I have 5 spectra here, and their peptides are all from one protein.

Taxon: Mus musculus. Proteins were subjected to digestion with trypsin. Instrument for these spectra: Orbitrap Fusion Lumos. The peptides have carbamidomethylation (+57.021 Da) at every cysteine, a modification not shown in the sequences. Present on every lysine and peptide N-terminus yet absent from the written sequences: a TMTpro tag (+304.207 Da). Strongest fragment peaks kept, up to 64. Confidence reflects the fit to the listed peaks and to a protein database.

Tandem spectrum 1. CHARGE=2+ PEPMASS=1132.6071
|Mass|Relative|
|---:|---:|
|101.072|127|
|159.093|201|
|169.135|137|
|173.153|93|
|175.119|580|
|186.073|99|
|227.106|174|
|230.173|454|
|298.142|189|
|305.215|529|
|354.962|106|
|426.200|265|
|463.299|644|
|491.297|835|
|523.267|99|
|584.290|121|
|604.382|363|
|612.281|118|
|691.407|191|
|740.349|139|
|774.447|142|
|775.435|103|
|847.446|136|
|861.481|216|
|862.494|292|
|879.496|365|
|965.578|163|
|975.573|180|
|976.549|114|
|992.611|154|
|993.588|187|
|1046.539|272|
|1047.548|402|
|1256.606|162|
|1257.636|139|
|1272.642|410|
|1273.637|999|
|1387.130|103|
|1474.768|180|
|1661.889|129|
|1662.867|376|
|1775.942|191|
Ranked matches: {"WLSTSIPEAQWQSSLAR": 0.99}
Labelled peaks: imm Q (101.072) | imm W (159.093) | y1 (175.119) | internal PEA (298.142) | whole tag (305.215) | internal PEAQ (426.200) | a1 (463.299) | b1 (491.297) | b2 (604.382) | internal PEAQW (612.281) | b3 (691.407) | b4-H2O (774.447) | y7 (847.446) | b5-H2O (861.481) | b5 (879.496) | y9 (1046.539) | y11 (1272.642)

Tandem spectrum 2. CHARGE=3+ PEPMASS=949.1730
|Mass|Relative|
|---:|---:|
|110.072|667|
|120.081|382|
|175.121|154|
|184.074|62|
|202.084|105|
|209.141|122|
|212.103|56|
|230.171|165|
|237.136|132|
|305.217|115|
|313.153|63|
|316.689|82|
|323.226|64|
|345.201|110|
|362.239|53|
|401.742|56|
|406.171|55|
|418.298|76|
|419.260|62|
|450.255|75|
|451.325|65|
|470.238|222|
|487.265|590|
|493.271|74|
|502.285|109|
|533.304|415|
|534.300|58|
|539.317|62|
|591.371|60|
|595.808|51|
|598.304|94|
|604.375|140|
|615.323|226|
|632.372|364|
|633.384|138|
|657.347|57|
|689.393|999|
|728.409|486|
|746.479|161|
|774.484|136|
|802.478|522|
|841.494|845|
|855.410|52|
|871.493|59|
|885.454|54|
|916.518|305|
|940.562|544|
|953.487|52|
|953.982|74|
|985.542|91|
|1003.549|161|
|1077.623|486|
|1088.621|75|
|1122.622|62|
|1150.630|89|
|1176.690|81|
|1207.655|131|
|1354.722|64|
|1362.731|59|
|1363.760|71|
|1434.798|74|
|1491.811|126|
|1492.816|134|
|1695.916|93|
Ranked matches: {"GGNVGINSFGFGGSNVHVILQPNTR": 0.99}
Labelled peaks: imm H (110.072) | imm F (120.081) | y1 (175.121) | internal NS-H2O (184.074) | internal NS (202.084) | internal VH-CO (209.141) | internal PN (212.103) | internal VH (237.136) | whole tag (305.217) | internal PNT (313.153) | b1 (362.239) | b2 (419.260) | y4-NH3 (470.238) | y4 (487.265) | b3 (533.304) | y9^2+ (539.317) | y5-NH3 (598.304) | a4 (604.375) | y5 (615.323) | b4 (632.372) | b5 (689.393) | y6 (728.409) | a6 (774.484) | b6 (802.478) | y7 (841.494) | b7 (916.518) | y8 (940.562) | b17^2+ (953.487) | b17^2+ isotope (953.982) | b8-H2O (985.542) | b8 (1003.549) | y9 (1077.623) | a9 (1122.622) | b9 (1150.630) | y10 (1176.690) | b10 (1207.655) | b11 (1354.722) | y13 (1434.798) | y14 (1491.811) | y14 isotope (1492.816) | y16 (1695.916)

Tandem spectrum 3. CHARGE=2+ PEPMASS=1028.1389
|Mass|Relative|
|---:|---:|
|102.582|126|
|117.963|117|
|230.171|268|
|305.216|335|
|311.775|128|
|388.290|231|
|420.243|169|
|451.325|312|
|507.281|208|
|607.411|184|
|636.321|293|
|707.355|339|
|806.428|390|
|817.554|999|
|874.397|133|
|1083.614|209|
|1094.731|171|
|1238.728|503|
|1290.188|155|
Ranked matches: {"SDEAVKPLGVK": 0.99}
Labelled peaks: whole tag (305.216) | y1 (451.325) | b2 (507.281) | y3 (607.411) | b3 (636.321) | b4 (707.355) | b5 (806.428) | y5 (817.554) | b6 (1238.728)

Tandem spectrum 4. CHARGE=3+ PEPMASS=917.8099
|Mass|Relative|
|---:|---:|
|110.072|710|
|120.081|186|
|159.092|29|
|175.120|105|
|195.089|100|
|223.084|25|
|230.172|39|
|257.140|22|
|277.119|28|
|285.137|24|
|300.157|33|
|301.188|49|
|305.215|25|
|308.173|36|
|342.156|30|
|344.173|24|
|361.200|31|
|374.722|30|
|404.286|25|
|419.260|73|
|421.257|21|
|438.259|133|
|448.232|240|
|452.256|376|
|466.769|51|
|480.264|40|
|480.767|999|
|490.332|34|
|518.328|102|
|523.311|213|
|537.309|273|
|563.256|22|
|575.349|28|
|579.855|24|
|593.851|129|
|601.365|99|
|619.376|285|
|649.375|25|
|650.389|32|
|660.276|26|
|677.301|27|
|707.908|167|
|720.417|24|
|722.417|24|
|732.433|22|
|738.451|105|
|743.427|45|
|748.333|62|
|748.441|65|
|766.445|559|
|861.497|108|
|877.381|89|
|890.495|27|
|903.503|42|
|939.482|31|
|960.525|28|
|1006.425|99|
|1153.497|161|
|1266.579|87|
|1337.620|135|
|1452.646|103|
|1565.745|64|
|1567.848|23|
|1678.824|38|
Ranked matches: {"NVTFHGILLDALFEEANDSWR": 0.99}
Labelled peaks: imm H (110.072) | imm F (120.081) | imm W (159.092) | y1 (175.120) | internal HG (195.089) | internal FH-CO (257.140) | internal FE (277.119) | internal FH (285.137) | internal LDA (300.157) | whole tag (305.215) | internal HGI (308.173) | internal FHG (342.156) | y2-NH3 (344.173) | y2 (361.200) | b1 (419.260) | internal HGIL (421.257) | y3 (448.232) | b5^2+ (452.256) | b6^2+ (480.767) | a2 (490.332) | b2 (518.328) | b7^2+ (537.309) | y4 (563.256) | b8^2+ (593.851) | b3-H2O (601.365) | b3 (619.376) | b9^2+ (650.389) | y5-NH3 (660.276) | y5 (677.301) | b10^2+ (707.908) | a4 (738.451) | b11^2+ (743.427) | y6 (748.333) | b4-H2O (748.441) | b4 (766.445) | y7 (877.381) | b5 (903.503) | b6 (960.525) | y8 (1006.425) | y9 (1153.497) | y10 (1266.579) | y11 (1337.620) | y12 (1452.646) | y14 (1678.824)

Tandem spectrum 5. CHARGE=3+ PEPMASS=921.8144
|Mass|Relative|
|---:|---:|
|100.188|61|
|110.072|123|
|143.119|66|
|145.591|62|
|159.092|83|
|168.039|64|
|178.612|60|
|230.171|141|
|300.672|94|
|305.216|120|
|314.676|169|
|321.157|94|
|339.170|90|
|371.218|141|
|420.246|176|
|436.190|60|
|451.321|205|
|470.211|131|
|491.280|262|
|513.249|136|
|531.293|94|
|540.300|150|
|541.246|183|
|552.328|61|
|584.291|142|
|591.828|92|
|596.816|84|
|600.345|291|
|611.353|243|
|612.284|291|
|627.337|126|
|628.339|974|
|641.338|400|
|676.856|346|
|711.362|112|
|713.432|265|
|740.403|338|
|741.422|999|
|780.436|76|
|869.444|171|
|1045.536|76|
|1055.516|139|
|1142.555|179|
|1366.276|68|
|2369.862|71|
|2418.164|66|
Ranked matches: {"DAHLPPGSMAAVGLSWEECK": 0.99}
Labelled peaks: imm H (110.072) | imm W (159.092) | whole tag (305.216) | b3^2+ (314.676) | internal PPGS (339.170) | b4^2+ (371.218) | b1 (420.246) | y1 (451.321) | internal PPGSM (470.211) | b2 (491.280) | b8-H2O^2+ (531.293) | b8^2+ (540.300) | internal PPGSMA (541.246) | b9-H2O^2+ (596.816) | a3 (600.345) | y2 (611.353) | b3 (628.339) | b10^2+ (641.338) | b11^2+ (676.856) | a4 (713.432) | y3 (740.403) | b4 (741.422) | y4 (869.444) | y5 (1055.516) | y6 (1142.555)

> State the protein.
Fatty acid synthase (Fasn, P19096).